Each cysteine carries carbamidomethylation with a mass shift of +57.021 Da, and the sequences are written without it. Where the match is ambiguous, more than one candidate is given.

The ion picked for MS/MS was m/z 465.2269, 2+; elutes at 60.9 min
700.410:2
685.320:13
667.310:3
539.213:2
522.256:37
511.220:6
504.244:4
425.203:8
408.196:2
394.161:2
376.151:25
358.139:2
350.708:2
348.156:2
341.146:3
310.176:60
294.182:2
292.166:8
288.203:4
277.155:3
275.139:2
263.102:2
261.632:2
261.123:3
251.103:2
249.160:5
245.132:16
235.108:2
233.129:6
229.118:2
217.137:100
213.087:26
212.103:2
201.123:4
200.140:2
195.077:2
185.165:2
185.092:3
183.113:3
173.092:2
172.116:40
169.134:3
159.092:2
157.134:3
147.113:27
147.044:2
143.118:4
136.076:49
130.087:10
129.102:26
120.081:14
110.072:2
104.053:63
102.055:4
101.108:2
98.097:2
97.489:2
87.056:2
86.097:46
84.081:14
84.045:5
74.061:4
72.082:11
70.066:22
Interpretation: MLYPDYK - 98%
Molecular formula: C44H64N8O12S | Monoisotopic mass: 928.4364 Da | Error: +3.0 ppm | Intensity explained: 79% | Backbone bonds with an ion: 5 of 6 | Neutral mass: 928.439 Da | Order not fixed by the main ion series: M1-L2
Fragment annotation:
a2	217.137
imm(M)	104.053
y2	310.176
imm(Y)	136.076
imm(L/I)	86.097
y4	522.256
y1	147.113
int PD	213.087
y1-H2O	129.102
int YPD	376.151
imm(P)	70.066
b2	245.132
imm(K-NH3)	84.081
y5	685.320
y1-NH3	130.087
y2-H2O	292.166
y3	425.203
int YP-CO	233.129
int LY-CO	249.160
y4-H2O	504.244
y5-H2O	667.310
int YP	261.123
int LY	277.155
int PD-CO	185.092
int YPDY	539.213
imm(K)	101.108
b3	408.196
y4 2+	261.632

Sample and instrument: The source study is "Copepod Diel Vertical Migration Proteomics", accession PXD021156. Sample conditions: organism: Pleuromamma xiphias; material: whole body (single copepod); setting: open ocean, subtropical Atlantic, plankton tow. Cleaved with trypsin. MS/MS on Q Exactive, fragmentation by HCD.